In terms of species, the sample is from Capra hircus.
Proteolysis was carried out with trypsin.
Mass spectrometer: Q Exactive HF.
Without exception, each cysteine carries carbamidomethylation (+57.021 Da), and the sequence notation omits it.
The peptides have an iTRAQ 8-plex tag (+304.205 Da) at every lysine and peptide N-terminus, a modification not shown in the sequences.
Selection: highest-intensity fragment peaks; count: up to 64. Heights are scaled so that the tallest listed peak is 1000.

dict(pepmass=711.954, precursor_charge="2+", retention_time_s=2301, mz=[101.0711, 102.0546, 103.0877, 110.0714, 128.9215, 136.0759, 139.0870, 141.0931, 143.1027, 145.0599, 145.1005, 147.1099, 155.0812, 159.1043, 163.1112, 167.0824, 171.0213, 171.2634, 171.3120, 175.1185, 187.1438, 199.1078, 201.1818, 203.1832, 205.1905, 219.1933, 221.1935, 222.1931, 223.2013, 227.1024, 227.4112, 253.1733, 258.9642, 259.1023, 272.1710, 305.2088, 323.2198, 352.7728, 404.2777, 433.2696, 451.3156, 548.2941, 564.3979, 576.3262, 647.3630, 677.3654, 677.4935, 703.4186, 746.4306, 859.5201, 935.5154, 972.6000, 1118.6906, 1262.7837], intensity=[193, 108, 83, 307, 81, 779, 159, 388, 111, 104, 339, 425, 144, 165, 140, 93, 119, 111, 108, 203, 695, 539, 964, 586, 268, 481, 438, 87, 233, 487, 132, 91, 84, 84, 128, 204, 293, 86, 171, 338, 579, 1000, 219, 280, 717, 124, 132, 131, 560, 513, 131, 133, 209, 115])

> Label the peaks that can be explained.
m/z 101.0711: imm(Q)
m/z 305.2088: tag ion
m/z 433.2696: b1
m/z 451.3156: y1
m/z 548.2941: b2
m/z 564.3979: y2
m/z 647.3630: b3
m/z 746.4306: b4
m/z 859.5201: b5
m/z 972.6000: b6

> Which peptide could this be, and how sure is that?
- QDVVLIK	firm

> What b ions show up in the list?
b1, b2, b3, b4, b5 and b6.

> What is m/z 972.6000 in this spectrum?
The ion b6 gives the peak at m/z 972.6000; it corresponds to the first 6 residues (QDVVLI), charge 1+.

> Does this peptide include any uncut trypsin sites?
No.

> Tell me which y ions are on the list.
y1 and y2.